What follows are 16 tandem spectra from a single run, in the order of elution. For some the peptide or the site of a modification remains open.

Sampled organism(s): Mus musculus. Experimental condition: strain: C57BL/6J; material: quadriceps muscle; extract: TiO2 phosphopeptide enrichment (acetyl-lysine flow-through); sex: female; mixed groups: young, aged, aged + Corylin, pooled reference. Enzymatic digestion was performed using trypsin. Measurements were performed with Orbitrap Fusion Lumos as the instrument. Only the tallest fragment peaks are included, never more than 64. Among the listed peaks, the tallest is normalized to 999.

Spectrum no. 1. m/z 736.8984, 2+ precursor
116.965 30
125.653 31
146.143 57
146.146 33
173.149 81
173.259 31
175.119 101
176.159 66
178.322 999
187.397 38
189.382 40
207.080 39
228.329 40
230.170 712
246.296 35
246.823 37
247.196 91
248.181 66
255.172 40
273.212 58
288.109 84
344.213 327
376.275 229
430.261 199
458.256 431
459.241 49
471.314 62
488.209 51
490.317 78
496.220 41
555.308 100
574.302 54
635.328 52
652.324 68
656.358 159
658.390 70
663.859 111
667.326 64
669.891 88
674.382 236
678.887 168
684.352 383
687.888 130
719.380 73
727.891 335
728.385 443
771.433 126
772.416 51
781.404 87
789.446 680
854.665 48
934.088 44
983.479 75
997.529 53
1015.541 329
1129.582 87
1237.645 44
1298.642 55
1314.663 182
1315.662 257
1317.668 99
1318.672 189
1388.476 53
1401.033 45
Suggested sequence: [+229.1629]-NNPEPW[+15.9949]NK[+229.1629]
Probability: 75%
Other contenders: nothing close
Peaks accounted for: tag ion at 230.170, b1 at 344.213, y1 at 376.275, a2 at 430.261, b2 at 458.256, y2 at 490.317, b3 at 555.308, a4 at 656.358, b4-NH3 at 667.326, y3-H2O at 674.382, b4 at 684.352, precursor-H2O^2 at 727.891, precursor-NH3^2 at 728.385, y4-H2O at 771.433, y4-NH3 at 772.416, b5 at 781.404, y4 at 789.446, b6 at 983.479, y6-H2O at 997.529, y6 at 1015.541, y7 at 1129.582

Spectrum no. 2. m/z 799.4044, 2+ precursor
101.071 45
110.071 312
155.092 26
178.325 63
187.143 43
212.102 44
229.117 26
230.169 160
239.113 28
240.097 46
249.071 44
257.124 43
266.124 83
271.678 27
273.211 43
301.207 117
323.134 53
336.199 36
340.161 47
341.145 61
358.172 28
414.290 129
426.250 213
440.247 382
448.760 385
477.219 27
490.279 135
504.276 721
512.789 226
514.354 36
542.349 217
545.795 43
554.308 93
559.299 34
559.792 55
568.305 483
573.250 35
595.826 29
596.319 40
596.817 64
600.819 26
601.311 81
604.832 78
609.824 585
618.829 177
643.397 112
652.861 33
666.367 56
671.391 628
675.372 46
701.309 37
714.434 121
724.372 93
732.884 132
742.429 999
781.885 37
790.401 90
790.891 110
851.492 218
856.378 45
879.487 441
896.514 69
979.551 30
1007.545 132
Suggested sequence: [+229.1629]-ALQEAHQQTLDD
Probability: 99%
Other contenders: nothing close
Formula: C64[13C]4H109N18[15N]O25
Order not fixed by the main ion series: none
Peaks accounted for: imm(Q) at 101.071, imm(H) at 110.071, int LD at 229.117, tag ion at 230.169, y2 at 249.071, int QQ at 257.124, int HQ at 266.124, a1 at 273.211, b1 at 301.207, int QQT-H2O at 340.161, int QQT at 358.172, b2 at 414.290, b6^2 at 440.247, b7^2 at 504.276, a3 at 514.354, b3 at 542.349, b8-H2O^2 at 559.299, b8-NH3^2 at 559.792, b8^2 at 568.305, y5-H2O at 573.250, b9-H2O^2 at 609.824, b9^2 at 618.829, a4 at 643.397, b10-H2O^2 at 666.367, b4 at 671.391, b10^2 at 675.372, y6-H2O at 701.309, a5 at 714.434, b11-NH3^2 at 724.372, b11^2 at 732.884, b5 at 742.429, precursor-H2O^2 at 790.401, precursor-NH3^2 at 790.891, a6 at 851.492, y7 at 856.378, b6 at 879.487, a7 at 979.551, b7 at 1007.545

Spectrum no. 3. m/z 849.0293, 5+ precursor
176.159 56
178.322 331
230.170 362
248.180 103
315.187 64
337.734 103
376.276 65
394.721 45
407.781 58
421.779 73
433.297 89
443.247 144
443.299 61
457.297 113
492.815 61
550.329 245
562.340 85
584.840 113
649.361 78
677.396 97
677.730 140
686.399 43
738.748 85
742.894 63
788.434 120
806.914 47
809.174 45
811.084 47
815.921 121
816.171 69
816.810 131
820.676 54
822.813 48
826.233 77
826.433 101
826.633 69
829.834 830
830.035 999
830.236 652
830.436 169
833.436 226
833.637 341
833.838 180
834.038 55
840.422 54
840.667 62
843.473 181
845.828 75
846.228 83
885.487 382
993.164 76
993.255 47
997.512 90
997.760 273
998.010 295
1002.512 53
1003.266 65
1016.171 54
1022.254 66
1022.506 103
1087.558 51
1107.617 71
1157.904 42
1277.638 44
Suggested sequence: [+229.1629]-SK[+229.1629]PAAADS[+79.9663]EGEEEEEDTAK[+229.1629]EK[+229.1629]EPPQQGK[+229.1629] as its M+1 isotope
Probability: 60%
Other contenders: [+229.1629]-SK[+229.1629]PAAADSEGEEEEEDT[+79.9663]AK[+229.1629]EK[+229.1629]EPPQQ[+0.9840]GK[+229.1629], probability 10%
Peaks accounted for under the best match: tag ion at 230.170, b2^2 at 337.734, y1 at 376.276, b4^2 at 421.779, y2 at 433.297, b5^2 at 457.297, b6^2 at 492.815, b7^2 at 550.329, b8-H3PO4^2 at 584.840, b9-H3PO4^2 at 649.361, b12-H3PO4^2 at 806.914

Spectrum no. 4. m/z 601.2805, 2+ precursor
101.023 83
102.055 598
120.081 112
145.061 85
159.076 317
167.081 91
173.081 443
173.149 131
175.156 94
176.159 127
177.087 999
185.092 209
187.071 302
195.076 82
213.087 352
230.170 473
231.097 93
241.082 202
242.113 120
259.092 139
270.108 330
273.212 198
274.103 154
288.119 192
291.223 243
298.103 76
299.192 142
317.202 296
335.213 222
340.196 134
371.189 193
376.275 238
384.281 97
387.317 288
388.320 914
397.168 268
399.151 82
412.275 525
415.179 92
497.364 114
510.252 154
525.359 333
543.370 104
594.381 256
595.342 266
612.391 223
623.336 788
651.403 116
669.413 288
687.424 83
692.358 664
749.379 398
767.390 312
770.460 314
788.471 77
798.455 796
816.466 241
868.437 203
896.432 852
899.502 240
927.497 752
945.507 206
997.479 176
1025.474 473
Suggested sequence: [+229.1629]-S[+79.9663]LLSGEETG
Probability: 99%
Other contenders: nothing close
Formula: C44[13C]4H82N10[15N]O22P
Order not fixed by the main ion series: S4-G5, T8-G9
Peaks accounted for: imm(E) at 102.055, int SG at 145.061, y2-H2O at 159.076, y2 at 177.087, int GE at 187.071, int ET-H2O at 213.087, tag ion at 230.170, int ET at 231.097, int EE-H2O at 241.082, int EE at 259.092, int SGE at 274.103, y3-H2O at 288.119, b1 at 397.168, b2-H3PO4 at 412.275, b2 at 510.252, b3-H3PO4 at 525.359, a3 at 595.342, b4-H3PO4 at 612.391, b3 at 623.336, b5-H3PO4 at 669.413, b4-H2O at 692.358, b5-H2O at 749.379, b5 at 767.390, b6-H3PO4 at 798.455, a6 at 868.437, b6 at 896.432, b7-H3PO4 at 927.497, a7 at 997.479, b7 at 1025.474

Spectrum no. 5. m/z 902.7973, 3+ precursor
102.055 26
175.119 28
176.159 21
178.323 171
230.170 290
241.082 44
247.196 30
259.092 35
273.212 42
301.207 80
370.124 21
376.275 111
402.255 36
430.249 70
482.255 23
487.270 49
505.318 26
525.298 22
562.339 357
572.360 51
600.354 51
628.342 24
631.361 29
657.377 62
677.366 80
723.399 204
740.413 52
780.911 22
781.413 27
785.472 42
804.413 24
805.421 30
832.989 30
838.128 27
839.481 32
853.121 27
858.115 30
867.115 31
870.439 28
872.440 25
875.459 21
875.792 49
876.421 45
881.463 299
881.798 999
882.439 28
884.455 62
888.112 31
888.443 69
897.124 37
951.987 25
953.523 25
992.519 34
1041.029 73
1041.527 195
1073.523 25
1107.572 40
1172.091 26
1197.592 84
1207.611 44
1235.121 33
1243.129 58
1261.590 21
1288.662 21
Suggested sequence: [+229.1629]-AEGLGM[+15.9949]VNEDGTVINRQN[+0.9840]GEK[+229.1629]
Probability: 99%
Other contenders: nothing close
Formula: C106[13C]8H190N30[15N]2O41S
Order not fixed by the main ion series: V7-E9, G11-R16
Peaks accounted for: imm(E) at 102.055, tag ion at 230.170, a1 at 273.212, b1 at 301.207, y1 at 376.275, a2 at 402.255, b2 at 430.249, b3 at 487.270, y2 at 505.318, y3 at 562.339, a4 at 572.360, b4 at 600.354, b5 at 657.377, y4 at 677.366, y11^2 at 723.399, b6-CH4SO at 740.413, y12^2 at 780.911, y12^2 isotope at 781.413, b6 at 804.413, y5 at 805.421, b7-CH4SO at 839.481, precursor-CH4SO^3 at 881.463, precursor-NH3^3 at 897.124, y15^2 at 951.987, b8-CH4SO at 953.523, b10-CH4SO at 1197.592, b10 at 1261.590

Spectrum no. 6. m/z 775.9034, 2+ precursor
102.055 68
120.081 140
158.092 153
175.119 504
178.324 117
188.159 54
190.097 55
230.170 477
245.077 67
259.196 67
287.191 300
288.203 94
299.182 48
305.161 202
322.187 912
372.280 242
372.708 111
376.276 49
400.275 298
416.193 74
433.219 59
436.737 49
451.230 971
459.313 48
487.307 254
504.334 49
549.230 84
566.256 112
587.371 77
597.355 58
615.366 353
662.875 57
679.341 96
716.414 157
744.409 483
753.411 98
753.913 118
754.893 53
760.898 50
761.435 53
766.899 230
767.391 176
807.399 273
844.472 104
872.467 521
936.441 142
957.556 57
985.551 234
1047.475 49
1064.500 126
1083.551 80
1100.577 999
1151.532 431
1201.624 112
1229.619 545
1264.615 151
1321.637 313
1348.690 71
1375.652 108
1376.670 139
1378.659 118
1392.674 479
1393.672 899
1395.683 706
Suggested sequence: [+229.1629]-GLSQEQLN[+0.9840]EFR
Probability: 99%
Other contenders: nothing close
Formula: C64[13C]4H108N17[15N]O23
Order not fixed by the main ion series: none
Peaks accounted for: imm(E) at 102.055, imm(F) at 120.081, y1-NH3 at 158.092, y1 at 175.119, tag ion at 230.170, int N[+0.9840]E at 245.077, a1 at 259.196, b1 at 287.191, y2-NH3 at 305.161, y2 at 322.187, a2 at 372.280, b2 at 400.275, y3-H2O at 433.219, y3 at 451.230, a3 at 459.313, b3 at 487.307, y4-NH3 at 549.230, y4 at 566.256, a4 at 587.371, b4-H2O at 597.355, b4 at 615.366, y5 at 679.341, a5 at 716.414, b5 at 744.409, precursor-H2O^2 at 766.899, precursor-NH3^2 at 767.391, y6 at 807.399, a6 at 844.472, b6 at 872.467, y7 at 936.441, a7 at 957.556, b7 at 985.551, y8-NH3 at 1047.475, y8 at 1064.500, b8-NH3 at 1083.551, b8 at 1100.577, y9 at 1151.532, a9 at 1201.624, b9 at 1229.619, y10 at 1264.615

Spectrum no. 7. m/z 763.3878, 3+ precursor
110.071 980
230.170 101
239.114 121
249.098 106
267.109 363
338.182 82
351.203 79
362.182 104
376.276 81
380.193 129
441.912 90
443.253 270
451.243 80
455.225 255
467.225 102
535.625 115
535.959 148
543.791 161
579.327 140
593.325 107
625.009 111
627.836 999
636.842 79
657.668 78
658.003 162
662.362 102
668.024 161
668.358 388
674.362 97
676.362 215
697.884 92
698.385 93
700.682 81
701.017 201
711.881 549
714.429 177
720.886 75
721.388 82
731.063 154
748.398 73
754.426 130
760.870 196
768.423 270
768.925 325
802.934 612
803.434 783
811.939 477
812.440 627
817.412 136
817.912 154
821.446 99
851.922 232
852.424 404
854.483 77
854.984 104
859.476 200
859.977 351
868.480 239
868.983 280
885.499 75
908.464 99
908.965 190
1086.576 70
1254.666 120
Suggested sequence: [+229.1629]-SVRPTDSNVS[+79.9663]PAISIHEIG
Probability: 99%
Other contenders: nothing close
Formula: C92[13C]4H160N26[15N]O35P
Order not fixed by the main ion series: S1-D6, S7-N8, S10-A12, S14-I15, H16-G19
Peaks accounted for: imm(H) at 110.071, tag ion at 230.170, int HE-CO at 239.114, int HE-H2O at 249.098, int HE at 267.109, int SIH at 338.182, int IHE-H2O at 362.182, int IHE at 380.193, b6^2 at 443.253, y4 at 455.225, int SIHE at 467.225, b8^2 at 543.791, b9^2 at 593.325, b10-H3PO4^2 at 627.836, b11-H3PO4^2 at 676.362, b12-H3PO4^2 at 711.881, b12^2 at 760.870, y7 at 768.423, b14-H3PO4^2 at 811.939, b14-H3PO4^2 isotope at 812.440, b13^2 at 817.412, b13^2 isotope at 817.912, y8-H2O at 821.446, b14-H2O^2 at 851.922, b14-H2O^2 isotope at 852.424, b6-NH3 at 868.480, b6 at 885.499, b15-H2O^2 at 908.464, b15-H2O^2 isotope at 908.965, b8 at 1086.576, b10-H3PO4 at 1254.666

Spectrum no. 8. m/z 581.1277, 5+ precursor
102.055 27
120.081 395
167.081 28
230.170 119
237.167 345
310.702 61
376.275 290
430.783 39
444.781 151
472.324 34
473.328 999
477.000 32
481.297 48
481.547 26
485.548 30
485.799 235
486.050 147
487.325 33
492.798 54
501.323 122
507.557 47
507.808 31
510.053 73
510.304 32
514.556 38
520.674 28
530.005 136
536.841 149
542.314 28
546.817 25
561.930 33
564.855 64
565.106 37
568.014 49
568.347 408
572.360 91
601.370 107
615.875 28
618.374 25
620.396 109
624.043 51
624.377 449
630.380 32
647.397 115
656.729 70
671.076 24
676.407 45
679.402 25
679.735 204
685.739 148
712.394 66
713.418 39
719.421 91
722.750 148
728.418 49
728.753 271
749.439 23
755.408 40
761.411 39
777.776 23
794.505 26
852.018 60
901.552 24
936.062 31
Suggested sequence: [+229.1629]-K[+229.1629]ATEIAASK[+229.1629]DVS[+79.9663]PSQ[+0.9840]FPK[+229.1629]
Probability: 80%
Other contenders: [+229.1629]-K[+229.1629]ATEIAASK[+229.1629]DVS[+79.9663]PSQFPK[+229.1629] as its M+1 isotope, probability 10%
Deamidation and a 13C precursor both add about 1 Da.
Peaks accounted for under the best match: imm(E) at 102.055, imm(F) at 120.081, tag ion at 230.170, y2^2 at 237.167, y3^2 at 310.702, y1 at 376.275, b4^2 at 444.781, y2 at 473.328, b5^2 at 501.323, b9^3 at 530.005, b6^2 at 536.841, b10^3 at 568.347, b7^2 at 572.360, b11^3 at 601.370, b8^2 at 615.875, y3 at 620.396, y4 at 749.439, b15^3 at 761.411, b9^2 at 794.505, b10^2 at 852.018, b11^2 at 901.552, b12-H3PO4^2 at 936.062

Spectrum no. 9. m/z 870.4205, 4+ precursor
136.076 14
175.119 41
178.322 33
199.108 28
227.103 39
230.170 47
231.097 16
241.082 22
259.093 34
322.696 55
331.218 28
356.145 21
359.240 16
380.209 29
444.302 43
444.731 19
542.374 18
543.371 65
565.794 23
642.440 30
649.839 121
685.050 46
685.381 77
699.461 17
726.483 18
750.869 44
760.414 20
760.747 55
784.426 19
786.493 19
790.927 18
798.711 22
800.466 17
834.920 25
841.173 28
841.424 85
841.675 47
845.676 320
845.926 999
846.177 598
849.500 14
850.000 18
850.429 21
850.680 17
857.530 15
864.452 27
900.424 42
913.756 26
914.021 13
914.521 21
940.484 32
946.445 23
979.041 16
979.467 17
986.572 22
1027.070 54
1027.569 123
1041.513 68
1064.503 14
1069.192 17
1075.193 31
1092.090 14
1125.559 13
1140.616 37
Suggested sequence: [+229.1629]-TLVVGSAESYTSRPSDSDVS[+79.9663]LEEDREALR as its M+1 isotope
Probability: 99%
Other contenders: nothing close
Formula: C139[13C]4H235N39[15N]O58P
Order not fixed by the main ion series: S9-R13, P14-D16, S17-D18, V19-S20, L21-E22, R25-E26, A27-L28
Peaks accounted for: imm(Y) at 136.076, y1 at 175.119, tag ion at 230.170, y5^2 at 322.696, b1 at 331.218, y3 at 359.240, y6^2 at 380.209, b2 at 444.302, y7^2 at 444.731, b3 at 543.371, y9^2 at 565.794, b4 at 642.440, y11-H3PO4^2 at 649.839, b5 at 699.461, y13-H3PO4^2 at 750.869, b6 at 786.493, b13^2 at 790.927, precursor-H3PO4^4 at 845.676, precursor-H3PO4^4 isotope at 845.926, precursor-H3PO4^4 2nd isotope at 846.177, b7 at 857.530, y16-H3PO4^2 at 900.424, b16^2 at 940.484, b8 at 986.572, b18^2 at 1041.513, b20-H3PO4^2 at 1125.559

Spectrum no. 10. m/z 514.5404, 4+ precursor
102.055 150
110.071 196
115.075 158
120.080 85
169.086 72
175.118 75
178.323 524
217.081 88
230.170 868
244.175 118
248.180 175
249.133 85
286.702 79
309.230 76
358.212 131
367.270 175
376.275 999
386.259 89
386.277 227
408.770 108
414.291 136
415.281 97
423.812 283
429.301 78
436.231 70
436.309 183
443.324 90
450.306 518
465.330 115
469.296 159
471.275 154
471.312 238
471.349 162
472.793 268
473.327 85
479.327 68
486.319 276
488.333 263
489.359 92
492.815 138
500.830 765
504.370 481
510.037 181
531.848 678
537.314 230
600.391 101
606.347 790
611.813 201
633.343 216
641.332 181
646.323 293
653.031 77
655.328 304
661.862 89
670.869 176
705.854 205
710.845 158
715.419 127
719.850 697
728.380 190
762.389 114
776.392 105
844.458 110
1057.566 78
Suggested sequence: K[+229.1629]LEDEC[+45.9877]SELK[+229.1629]K[+229.1629]
Probability: 99%
Other contenders: nothing close
Formula: C80[13C]12H158N17[15N]3O27S2
Order not fixed by the main ion series: K1-L2
Peaks accounted for: imm(E) at 102.055, tag ion at 230.170, b4^2 at 358.212, y2^2 at 367.270, y1 at 376.275, y3^2 at 423.812, b2 at 471.349, y4-H2O^2 at 479.327, y4^2 at 488.333, precursor-H2O^4 at 510.037, y5^2 at 531.848, b3 at 600.391, y6^2 at 606.347, y7-H2O^2 at 661.862, y7^2 at 670.869, b4 at 715.419, y8^2 at 728.380, b5 at 844.458

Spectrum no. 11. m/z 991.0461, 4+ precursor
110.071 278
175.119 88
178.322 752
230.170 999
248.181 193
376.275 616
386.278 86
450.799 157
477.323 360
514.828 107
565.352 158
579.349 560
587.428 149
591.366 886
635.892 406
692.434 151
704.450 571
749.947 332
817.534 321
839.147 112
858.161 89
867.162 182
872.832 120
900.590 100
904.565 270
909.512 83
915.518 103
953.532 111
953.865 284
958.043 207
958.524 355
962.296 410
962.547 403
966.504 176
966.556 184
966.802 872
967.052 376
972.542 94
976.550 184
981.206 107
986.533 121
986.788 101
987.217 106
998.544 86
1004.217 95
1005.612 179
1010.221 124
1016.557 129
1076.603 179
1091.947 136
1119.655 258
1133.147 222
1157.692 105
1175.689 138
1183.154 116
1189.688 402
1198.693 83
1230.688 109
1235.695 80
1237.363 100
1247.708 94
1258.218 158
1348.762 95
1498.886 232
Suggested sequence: [+229.1629]-K[+229.1629]IAEQELLDAS[+79.9663]ERVQ[+0.9840]LLHTQNTSLINTK[+229.1629]
Probability: 90%
Other contenders: nothing close
Formula: C161[13C]12H294N42[15N]3O57P
Order not fixed by the main ion series: I2-A3, A10-H18
Peaks accounted for: imm(H) at 110.071, tag ion at 230.170, y1 at 376.275, b3^2 at 386.278, b4^2 at 450.799, y2 at 477.323, b5^2 at 514.828, b6^2 at 579.349, b1 at 587.428, y3 at 591.366, b7^2 at 635.892, b8^2 at 692.434, y4 at 704.450, b9^2 at 749.947, y5 at 817.534, b4 at 900.590, y6 at 904.565, b13-H3PO4^2 at 962.547, precursor-H3PO4^4 at 966.556, precursor-NH3^4 at 986.788, y7 at 1005.612, b15-H3PO4^2 at 1076.603, y8 at 1119.655, b16-H3PO4^2 at 1133.147, b6 at 1157.692, y19-H3PO4^2 at 1183.154, b17-H3PO4^2 at 1189.688, y9-NH3 at 1230.688, y9 at 1247.708, b18-H3PO4^2 at 1258.218, y10 at 1348.762, b9 at 1498.886

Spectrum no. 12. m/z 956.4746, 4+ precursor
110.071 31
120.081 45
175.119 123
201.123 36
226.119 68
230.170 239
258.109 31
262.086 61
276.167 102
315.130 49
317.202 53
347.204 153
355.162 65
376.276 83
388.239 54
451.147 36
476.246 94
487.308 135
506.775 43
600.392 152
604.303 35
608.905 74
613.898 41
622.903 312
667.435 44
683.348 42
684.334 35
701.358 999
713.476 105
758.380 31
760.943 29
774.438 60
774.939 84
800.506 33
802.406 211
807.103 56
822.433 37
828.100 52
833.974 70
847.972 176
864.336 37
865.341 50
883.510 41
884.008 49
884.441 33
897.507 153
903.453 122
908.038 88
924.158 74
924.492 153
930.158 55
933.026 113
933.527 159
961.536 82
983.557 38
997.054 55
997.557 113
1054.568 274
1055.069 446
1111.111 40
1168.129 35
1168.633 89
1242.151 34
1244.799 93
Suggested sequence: [+229.1629]-SAVLISSK[+229.1629]PGC[+45.9877]FVAGADINM[+15.9949]LSSC[+45.9877]TTPQEATR as its M+2 isotope
Probability: 75%
Other contenders: [+229.1629]-SAVLISSK[+229.1629]PGC[+45.9877]FVAGADIN[+0.9840]M[+15.9949]LSSC[+45.9877]TTPQEATR as its M+1 isotope, probability 20%
Deamidation and a 13C precursor both add about 1 Da.
Peaks accounted for under the best match: imm(F) at 120.081, y1 at 175.119, int IS at 201.123, int PQ at 226.119, tag ion at 230.170, int QE at 258.109, int NM[+15.9949] at 262.086, y2 at 276.167, int AGAD at 315.130, b1 at 317.202, y3 at 347.204, int PQE at 355.162, b2 at 388.239, int PGC[+45.9877]F at 451.147, y4 at 476.246, b3 at 487.308, b4 at 600.392, y5 at 604.303, b8-H2O^2 at 613.898, b8^2 at 622.903, y6-H2O at 683.348, y6-NH3 at 684.334, y6 at 701.358, b5 at 713.476, b11^2 at 774.438, b11^2 isotope at 774.939, b6 at 800.506, y7 at 802.406, b12^2 at 847.972, b13^2 at 897.507, y8 at 903.453, b14^2 at 933.026, b14^2 isotope at 933.527, b15^2 at 961.536, b16^2 at 997.054, b16^2 isotope at 997.557, b17^2 at 1054.568, b17^2 isotope at 1055.069, b18^2 at 1111.111, b19^2 at 1168.129, b19^2 isotope at 1168.633, b8 at 1244.799

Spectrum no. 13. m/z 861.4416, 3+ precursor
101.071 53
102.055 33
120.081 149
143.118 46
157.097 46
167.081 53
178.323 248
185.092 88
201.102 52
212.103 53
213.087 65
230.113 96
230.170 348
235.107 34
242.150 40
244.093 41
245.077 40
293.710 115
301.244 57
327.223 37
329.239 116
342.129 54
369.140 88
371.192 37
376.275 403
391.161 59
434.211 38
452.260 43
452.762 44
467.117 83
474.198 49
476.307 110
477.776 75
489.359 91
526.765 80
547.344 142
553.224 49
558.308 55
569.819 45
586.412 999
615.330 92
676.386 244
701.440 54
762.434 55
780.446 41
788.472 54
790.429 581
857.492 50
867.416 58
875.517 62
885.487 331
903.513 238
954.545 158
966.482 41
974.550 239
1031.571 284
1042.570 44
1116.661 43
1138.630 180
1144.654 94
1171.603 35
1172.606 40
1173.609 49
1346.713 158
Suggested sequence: [+229.1629]-VFAENLAGLSN[+0.9840]PSPS[+79.9663]SDPIK[+229.1629]
Probability: 90%
Other contenders: nothing close
Formula: C106[13C]8H183N24[15N]2O39P
Order not fixed by the main ion series: S10-N11, P12-S13, P14-S15
Peaks accounted for: imm(E) at 102.055, imm(F) at 120.081, int PS-CO at 157.097, int PS-H2O at 167.081, int PS at 185.092, int N[+0.9840]P at 213.087, tag ion at 230.170, int LAG at 242.150, int EN at 244.093, y3^2 at 293.710, a1 at 301.244, b1 at 329.239, y1 at 376.275, int PS[+79.9663]SD at 467.117, b2 at 476.307, y7-H3PO4^2 at 477.776, y2 at 489.359, y7^2 at 526.765, b3 at 547.344, y9-H3PO4^2 at 569.819, y3 at 586.412, b4 at 676.386, y4 at 701.440, a5 at 762.434, y5 at 788.472, b5 at 790.429, y6-H3PO4 at 857.492, a6 at 875.517, b6 at 903.513, y7-H3PO4 at 954.545, b7 at 974.550, b8 at 1031.571, a9 at 1116.661, y9-H3PO4 at 1138.630, b9 at 1144.654, b11 at 1346.713

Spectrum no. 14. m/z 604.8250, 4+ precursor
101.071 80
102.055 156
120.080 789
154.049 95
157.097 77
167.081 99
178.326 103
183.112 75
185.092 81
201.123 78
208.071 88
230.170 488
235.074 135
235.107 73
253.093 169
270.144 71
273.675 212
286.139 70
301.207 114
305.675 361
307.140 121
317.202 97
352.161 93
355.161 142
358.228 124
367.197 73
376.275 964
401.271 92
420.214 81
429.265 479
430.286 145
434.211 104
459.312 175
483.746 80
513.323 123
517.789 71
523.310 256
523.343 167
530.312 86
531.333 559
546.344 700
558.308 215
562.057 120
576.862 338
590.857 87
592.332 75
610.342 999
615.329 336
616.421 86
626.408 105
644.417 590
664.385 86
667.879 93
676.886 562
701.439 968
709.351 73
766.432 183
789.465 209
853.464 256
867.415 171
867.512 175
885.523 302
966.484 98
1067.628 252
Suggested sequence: [+229.1629]-SLTLGPSLS[+79.9663]LGN[+0.9840]ISGVSM[+15.9949]K[+229.1629]
Probability: 80%
Other contenders: [+229.1629]-SLTLGPSLS[+79.9663]LGNISGVSM[+15.9949]K[+229.1629] as its M+1 isotope, probability 10%
Deamidation and a 13C precursor both add about 1 Da.
Peaks accounted for under the best match: int GV at 157.097, int PS-H2O at 167.081, int SL-H2O at 183.112, int PS at 185.092, int SL at 201.123, tag ion at 230.170, int SM[+15.9949] at 235.074, y3-CH4SO^2 at 273.675, int LGN[+0.9840] at 286.139, y3^2 at 305.675, b1 at 317.202, y1 at 376.275, b2 at 430.286, y2-CH4SO at 459.312, b3-H2O at 513.323, y2 at 523.310, b3 at 531.333, y3-CH4SO at 546.344, y3-H2O at 592.332, y3 at 610.342, a4 at 616.421, b4-H2O at 626.408, b4 at 644.417, b5 at 701.439, y5 at 766.432, y6-CH4SO at 789.465, y6 at 853.464, b7-H2O at 867.512, b7 at 885.523, b9-H3PO4 at 1067.628

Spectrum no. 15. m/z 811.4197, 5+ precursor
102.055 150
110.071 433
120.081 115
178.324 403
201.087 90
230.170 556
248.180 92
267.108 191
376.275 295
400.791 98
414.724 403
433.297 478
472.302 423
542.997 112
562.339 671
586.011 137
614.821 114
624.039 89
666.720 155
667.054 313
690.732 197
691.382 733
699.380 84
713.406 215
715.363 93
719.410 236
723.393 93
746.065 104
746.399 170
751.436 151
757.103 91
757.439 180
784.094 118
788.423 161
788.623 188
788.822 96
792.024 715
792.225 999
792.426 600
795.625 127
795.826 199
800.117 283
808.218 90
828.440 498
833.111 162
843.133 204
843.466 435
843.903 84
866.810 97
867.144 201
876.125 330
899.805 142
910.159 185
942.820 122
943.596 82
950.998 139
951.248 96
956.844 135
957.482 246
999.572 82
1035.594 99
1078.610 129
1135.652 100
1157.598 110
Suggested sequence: [+229.1629]-K[+229.1629]QIDQEK[+229.1629]S[+79.9663]ELQ[+0.9840]ASLEEAEASLEHEEGK[+229.1629]
Probability: 45%
Other contenders: [+229.1629]-K[+229.1629]QIDQ[+0.9840]EK[+229.1629]S[+79.9663]ELQASLEEAEASLEHEEGK[+229.1629], probability 30%; [+229.1629]-K[+229.1629]QIDQEK[+229.1629]S[+79.9663]ELQASLEEAEASLEHEEGK[+229.1629] as its M+1 isotope, probability 10%
Deamidation and a 13C precursor both add about 1 Da.
Peaks accounted for under the best match: imm(E) at 102.055, imm(H) at 110.071, tag ion at 230.170, y1 at 376.275, y5^2 at 414.724, y2 at 433.297, b4^2 at 472.302, y3 at 562.339, y9^2 at 614.821, y4 at 691.382, b11^3 at 699.380, y5 at 828.440, y13^2 at 843.903, b4 at 943.596, y6 at 957.482, b11-H3PO4^2 at 999.572, b13-H3PO4^2 at 1078.610, y8 at 1157.598

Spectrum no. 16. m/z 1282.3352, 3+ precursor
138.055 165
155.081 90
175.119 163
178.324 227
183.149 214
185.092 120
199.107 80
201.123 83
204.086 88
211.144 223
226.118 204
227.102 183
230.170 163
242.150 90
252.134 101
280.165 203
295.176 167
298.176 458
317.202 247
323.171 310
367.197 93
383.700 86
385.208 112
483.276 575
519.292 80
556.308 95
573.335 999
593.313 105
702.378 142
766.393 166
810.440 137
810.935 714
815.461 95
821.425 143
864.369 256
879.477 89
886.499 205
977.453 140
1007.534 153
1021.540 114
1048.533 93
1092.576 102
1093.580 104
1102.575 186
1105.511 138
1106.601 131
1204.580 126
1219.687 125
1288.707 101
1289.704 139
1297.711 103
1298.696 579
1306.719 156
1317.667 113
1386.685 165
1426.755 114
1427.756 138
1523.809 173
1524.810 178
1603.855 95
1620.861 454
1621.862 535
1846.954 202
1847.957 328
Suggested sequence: [+229.1629]-SPS[+79.9663]PGELQVLSPLSPLSPEPPGAPVSQALQ[+0.9840]PTSLR as its M+1 isotope
Probability: 90%
Other contenders: nothing close
Formula: C165[13C]4H277N41[15N]O57P
Order not fixed by the main ion series: P2-E6, S11-E19, P20-A23, P24-Q27, P31-L34
Peaks accounted for: y1 at 175.119, int PGA at 226.118, tag ion at 230.170, int PPG at 252.134, int LSP-H2O at 280.165, int LSP at 298.176, b1 at 317.202, int PPGA at 323.171, int SPLS at 385.208, b3-H3PO4 at 483.276, int PPGAPV at 519.292, y5-NH3 at 556.308, y5 at 573.335, y6 at 702.378, b6-H3PO4 at 766.393, y16^2 at 810.440, y16^2 isotope at 810.935, y7 at 815.461, b6 at 864.369, b7-H3PO4 at 879.477, y8 at 886.499, b7 at 977.453, b8-H3PO4 at 1007.534, b8 at 1105.511, b9-H3PO4 at 1106.601, b9 at 1204.580, b10-H3PO4 at 1219.687, y12 at 1297.711, b11-H3PO4 at 1306.719, b10 at 1317.667, b11-H2O at 1386.685